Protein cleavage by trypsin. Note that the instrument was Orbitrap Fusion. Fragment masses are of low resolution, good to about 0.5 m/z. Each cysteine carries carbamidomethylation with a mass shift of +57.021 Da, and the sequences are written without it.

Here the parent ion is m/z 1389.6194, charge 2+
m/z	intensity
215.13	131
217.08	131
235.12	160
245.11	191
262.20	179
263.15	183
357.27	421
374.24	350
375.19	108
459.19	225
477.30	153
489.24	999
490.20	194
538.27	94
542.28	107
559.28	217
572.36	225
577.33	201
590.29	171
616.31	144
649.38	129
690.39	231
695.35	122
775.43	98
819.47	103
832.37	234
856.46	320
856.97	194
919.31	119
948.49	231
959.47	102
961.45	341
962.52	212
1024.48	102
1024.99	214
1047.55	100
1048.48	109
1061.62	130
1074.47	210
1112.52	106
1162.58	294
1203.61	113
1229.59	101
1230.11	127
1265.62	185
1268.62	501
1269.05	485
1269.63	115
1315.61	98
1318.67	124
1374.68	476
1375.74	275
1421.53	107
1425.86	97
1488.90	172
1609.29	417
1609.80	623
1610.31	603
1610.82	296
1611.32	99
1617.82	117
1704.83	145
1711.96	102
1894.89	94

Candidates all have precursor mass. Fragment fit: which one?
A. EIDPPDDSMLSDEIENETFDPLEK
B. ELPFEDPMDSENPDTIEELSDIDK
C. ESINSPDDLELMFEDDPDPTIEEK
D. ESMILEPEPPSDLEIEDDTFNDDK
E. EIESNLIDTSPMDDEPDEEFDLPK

B, ELPFEDPMDSENPDTIEELSDIDK. b and y ions matched: 3 for A, 18 for B, 1 for C, 2 for D and 4 for E.

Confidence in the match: 99%
Marked peaks:
215.13  a2
245.11  y2-NH3
262.20  y2
357.27  y3-H2O
459.19  a4
559.28  y5-H2O
577.33  y5
616.31  b5
690.39  y6
819.47  y7
948.49  y8
959.47  b8
1024.48  y18++
1061.62  y9
1074.47  b9
1162.58  y10
1268.62  y22++
1374.68  y12
1375.74  y12 isotope
1617.82  y14
1704.83  y15